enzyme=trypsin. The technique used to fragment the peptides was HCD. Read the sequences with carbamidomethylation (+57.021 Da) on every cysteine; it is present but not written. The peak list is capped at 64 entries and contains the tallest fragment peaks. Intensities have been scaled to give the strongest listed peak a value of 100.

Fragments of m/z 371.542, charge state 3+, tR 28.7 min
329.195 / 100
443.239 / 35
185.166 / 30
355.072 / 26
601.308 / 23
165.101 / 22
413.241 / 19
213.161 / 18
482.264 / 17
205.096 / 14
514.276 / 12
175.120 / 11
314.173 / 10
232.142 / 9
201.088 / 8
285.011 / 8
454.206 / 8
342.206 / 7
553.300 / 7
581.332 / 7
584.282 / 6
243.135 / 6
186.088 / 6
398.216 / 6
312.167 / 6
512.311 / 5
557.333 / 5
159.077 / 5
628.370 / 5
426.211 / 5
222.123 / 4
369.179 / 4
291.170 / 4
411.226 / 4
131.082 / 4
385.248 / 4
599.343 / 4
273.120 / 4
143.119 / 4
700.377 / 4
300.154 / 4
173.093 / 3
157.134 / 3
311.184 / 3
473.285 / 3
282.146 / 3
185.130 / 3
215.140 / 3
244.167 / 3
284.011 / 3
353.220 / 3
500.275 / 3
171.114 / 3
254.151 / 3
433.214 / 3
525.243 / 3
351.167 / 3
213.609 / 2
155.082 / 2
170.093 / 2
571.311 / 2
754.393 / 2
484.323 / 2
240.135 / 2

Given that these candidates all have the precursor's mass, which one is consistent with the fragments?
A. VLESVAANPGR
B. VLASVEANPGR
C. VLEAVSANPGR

C fits best.

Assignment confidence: 0.99
Assignments:
mz,ion
175.12,y1
232.14,y2
329.20,y3
165.10,y3^2+
443.24,y4
222.12,y4^2+
514.28,y5
601.31,y6
700.38,y7
213.16,b2
342.21,b3
413.24,b4
512.31,b5
599.34,b6
311.18,y3-H2O
312.17,y3-NH3
426.21,y4-NH3
213.61,y4-NH3^2+
584.28,y6-NH3
754.39,y8-NH3
581.33,b6-H2O
185.17,a2
385.25,a4
131.08,int. SA-CO
143.12,int. AV-CO
155.08,int. PG
159.08,int. SA
171.11,int. AV
173.09,int. EA-CO
186.09,int. AN
201.09,int. EA
215.14,int. LE-CO
243.14,int. LE
273.12,int. SAN
314.17,int. LEA